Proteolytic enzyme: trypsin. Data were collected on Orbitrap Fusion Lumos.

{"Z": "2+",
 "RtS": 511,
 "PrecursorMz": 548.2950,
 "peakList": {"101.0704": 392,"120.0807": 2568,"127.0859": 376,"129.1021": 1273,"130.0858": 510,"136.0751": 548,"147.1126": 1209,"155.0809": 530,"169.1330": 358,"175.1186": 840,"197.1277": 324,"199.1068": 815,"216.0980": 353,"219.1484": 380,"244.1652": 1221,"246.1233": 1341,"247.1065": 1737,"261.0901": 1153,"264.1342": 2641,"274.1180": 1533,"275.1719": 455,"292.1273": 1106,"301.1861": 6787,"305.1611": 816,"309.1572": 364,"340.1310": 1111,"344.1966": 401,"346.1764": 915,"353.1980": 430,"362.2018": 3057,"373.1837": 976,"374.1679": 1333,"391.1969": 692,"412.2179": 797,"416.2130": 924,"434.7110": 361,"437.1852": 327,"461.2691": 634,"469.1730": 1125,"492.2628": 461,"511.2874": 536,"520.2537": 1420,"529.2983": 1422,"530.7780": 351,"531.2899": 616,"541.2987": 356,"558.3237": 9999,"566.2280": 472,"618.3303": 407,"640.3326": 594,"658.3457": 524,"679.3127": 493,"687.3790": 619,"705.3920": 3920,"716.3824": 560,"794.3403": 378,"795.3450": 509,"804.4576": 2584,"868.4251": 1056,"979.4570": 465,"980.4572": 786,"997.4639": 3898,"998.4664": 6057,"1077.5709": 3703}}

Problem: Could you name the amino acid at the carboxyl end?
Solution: Lysine, written K.

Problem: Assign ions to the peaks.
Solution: 147.1126: y1 | 275.1719: y2 | 362.2018: y3 | 461.2691: y4 | 558.3237: y5 | 705.3920: y6 | 353.1980: y6^2+ | 804.4576: y7 | 292.1273: b2 | 391.1969: b3 | 129.1021: y1-18 | 130.0858: y1-17 | 344.1966: y3-18 | 541.2987: y5-17 | 687.3790: y6-18 | 274.1180: b2-18 | 373.1837: b3-18 | 374.1679: b3-17 | 520.2537: b4-18 | 716.3824: b6-18 | 101.0704: a1 | 264.1342: a2 | 169.1330: PV-28 internal | 197.1277: PV internal | 216.0980: SQ internal | 412.2179: PVSQ internal | 120.0807: Imm-F | 136.0751: Imm-Y

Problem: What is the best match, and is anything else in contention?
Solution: QYVFPVSQK (prob. 99%)

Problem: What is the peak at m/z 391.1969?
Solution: It is b3 at m/z 391.1969: the first 3 residues (QYV), charge 1+.

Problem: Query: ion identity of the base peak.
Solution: The peak at m/z 558.3237 belongs to y5, i.e. the last 5 residues (PVSQK), charge 1+.

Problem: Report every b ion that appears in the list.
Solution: b2 and b3.

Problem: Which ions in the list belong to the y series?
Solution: y1, y2, y3, y4, y5, y6 and y7.